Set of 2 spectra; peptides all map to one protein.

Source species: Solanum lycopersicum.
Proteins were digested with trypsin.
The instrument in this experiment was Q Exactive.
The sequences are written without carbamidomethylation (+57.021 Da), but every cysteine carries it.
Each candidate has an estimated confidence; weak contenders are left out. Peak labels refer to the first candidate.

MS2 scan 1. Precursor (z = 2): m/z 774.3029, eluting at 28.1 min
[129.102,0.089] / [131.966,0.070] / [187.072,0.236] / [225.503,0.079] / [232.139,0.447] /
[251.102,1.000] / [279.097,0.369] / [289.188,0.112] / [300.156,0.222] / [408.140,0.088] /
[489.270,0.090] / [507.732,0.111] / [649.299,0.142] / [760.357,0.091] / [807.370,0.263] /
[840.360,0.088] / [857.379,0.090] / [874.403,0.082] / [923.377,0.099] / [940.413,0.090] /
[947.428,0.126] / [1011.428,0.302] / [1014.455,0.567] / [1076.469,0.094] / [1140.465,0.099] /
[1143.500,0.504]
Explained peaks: 129.10 = y1-H2O; 187.07 = int EG; 251.10 = a2; 279.10 = b2; 289.19 = y3; 408.14 = b3; 489.27 = y5; 649.30 = y6; 807.37 = y8; 947.43 = y10-CH4SO; 1011.43 = y10; 1076.47 = y11-CH4SO; 1140.47 = y11
Candidates, best first:
* DYEEGM(ox)SACAEAAK: secure, 99%

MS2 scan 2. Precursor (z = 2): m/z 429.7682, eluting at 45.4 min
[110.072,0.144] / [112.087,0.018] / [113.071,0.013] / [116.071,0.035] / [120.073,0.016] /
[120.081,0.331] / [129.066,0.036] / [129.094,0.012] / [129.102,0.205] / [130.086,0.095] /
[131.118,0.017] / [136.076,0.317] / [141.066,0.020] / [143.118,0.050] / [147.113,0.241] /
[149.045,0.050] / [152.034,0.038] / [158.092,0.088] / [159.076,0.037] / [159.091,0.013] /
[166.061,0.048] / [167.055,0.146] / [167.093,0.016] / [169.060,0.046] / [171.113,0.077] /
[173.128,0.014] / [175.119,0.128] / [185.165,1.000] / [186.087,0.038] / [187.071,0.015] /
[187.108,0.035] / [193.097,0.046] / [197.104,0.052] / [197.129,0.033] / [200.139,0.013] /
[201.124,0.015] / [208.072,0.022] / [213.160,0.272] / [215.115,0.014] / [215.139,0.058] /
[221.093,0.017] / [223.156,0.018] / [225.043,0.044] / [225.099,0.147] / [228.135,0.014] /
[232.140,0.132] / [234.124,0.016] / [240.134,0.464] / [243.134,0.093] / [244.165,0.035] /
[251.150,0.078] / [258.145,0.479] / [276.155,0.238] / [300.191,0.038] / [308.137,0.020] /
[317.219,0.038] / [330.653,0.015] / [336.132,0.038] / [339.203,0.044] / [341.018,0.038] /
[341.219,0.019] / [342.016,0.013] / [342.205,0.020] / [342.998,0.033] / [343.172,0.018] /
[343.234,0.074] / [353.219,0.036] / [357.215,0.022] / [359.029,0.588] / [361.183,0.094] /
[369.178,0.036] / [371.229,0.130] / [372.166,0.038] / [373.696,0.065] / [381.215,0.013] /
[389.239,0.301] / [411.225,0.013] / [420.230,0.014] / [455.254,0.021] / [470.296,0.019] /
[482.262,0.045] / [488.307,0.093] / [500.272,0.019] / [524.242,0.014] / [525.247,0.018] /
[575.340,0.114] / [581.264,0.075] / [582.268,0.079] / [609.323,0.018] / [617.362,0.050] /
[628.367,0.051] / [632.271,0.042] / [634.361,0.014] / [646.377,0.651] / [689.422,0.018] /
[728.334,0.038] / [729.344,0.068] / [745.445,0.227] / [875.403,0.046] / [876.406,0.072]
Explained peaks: 129.10 = y1-H2O; 130.09 = y1-NH3; 141.07 = int AS-H2O; 143.12 = int VA-CO; 147.11 = y1; 159.08 = int AS; 171.11 = int VA; 185.17 = a2; 187.11 = int SV; 213.16 = b2; 215.14 = int LE-CO; 243.13 = int LE; 258.15 = y2-H2O; 276.16 = y2; 300.19 = int SVL; 342.21 = int VLE; 343.23 = a4; 353.22 = b4-H2O; 357.22 = int VASV; 371.23 = b4; 389.24 = y3; 470.30 = b5; 488.31 = y4; 575.34 = y5; 628.37 = y6-H2O; 646.38 = y6; 745.45 = y7
Candidates, best first:
* IVASVLEK: secure, 99%
Probable second peptide in the scan: GQSHFFGYEGR [z=3] - 175.12 = y1; 186.09 = b2; 232.14 = y2; 361.18 = y3; 581.26 = y5; 728.33 = y6; 875.40 = y7

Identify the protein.
aldehyde dehydrogenase (NAD(+)) (A0A3Q7GM08).

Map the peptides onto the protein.
DYEEGMSACAEAAK (58-71), IVASVLEK (204-211).

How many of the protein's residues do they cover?
Covered: 22 of 524 residues = 4%.